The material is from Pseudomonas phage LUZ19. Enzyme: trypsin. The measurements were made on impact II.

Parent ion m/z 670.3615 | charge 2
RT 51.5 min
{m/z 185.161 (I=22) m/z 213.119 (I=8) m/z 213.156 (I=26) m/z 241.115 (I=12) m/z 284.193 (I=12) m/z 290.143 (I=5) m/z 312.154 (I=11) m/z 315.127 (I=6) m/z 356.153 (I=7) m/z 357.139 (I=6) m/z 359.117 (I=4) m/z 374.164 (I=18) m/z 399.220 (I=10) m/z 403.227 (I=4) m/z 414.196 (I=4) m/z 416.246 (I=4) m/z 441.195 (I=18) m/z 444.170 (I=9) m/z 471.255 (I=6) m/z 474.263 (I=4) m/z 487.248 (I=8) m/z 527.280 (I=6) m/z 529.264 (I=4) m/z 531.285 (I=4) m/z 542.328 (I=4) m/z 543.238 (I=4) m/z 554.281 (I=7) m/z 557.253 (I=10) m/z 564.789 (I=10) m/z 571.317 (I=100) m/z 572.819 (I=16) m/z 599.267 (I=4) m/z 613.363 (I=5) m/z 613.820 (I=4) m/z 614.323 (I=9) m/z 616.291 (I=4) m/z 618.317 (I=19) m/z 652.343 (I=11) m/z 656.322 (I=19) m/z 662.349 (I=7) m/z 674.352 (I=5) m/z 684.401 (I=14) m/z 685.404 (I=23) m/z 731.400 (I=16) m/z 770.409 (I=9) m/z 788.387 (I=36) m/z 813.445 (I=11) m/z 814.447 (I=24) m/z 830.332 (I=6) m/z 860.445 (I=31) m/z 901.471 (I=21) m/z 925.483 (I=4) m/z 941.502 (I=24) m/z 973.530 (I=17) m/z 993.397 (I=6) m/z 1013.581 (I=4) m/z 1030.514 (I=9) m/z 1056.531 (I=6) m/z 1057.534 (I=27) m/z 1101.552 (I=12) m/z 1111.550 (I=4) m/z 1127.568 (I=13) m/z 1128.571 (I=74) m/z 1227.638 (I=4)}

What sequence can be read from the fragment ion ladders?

The precursor ion (m/z 670.3615, charge 2+) has a neutral mass of 1338.708 Da.

Reading the y ions from the C-terminus, with water plus a proton (19.018) as the start:
y2 290.143: +271.125 = a gap, perhaps D + R
y3 403.227: +113.084 = L/I
y4 474.263: +71.036 = A
y5 571.317: +97.054 = P
y6 684.401: +113.084 = L/I
y7 813.445: +129.044 = E
y8 941.502: +128.057 = Q
y9 1056.531: +115.029 = D
y10 1127.568: +71.037 = A
Gap between the last y ion and the whole peptide (MH+): 212.15 = a gap, perhaps L/I + V

Reading from the N-terminal end, the b series starts at a proton (1.007):
b2 213.156: +212.149 = a gap, perhaps L/I + V
b3 284.193: +71.037 = A
b4 399.220: +115.027 = D
b5 527.280: +128.060 = Q
b6 656.322: +129.042 = E

Result: <212.149>ADQELPAL<271.125>, incomplete where a mass is shown. Read L as L or I.

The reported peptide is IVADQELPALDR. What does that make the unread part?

212.149 Da is IV, whose residues add up to 212.152.
271.125 Da is DR, whose residues add up to 271.128.
The peptide's calculated mass is 1338.714 Da.

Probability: 99%
Assigned peaks: {"213.16": "b2", "284.19": "b3", "290.14": "y2", "315.13": "int(ADQ)", "399.22": "b4", "403.23": "y3", "414.20": "int(VADQ)", "444.17": "int(ADQE)", "471.26": "y8++", "474.26": "y4", "527.28": "b5", "571.32": "y5", "613.82": "y11++", "656.32": "b6", "684.40": "y6", "813.45": "y7", "941.50": "y8", "1056.53": "y9", "1127.57": "y10"}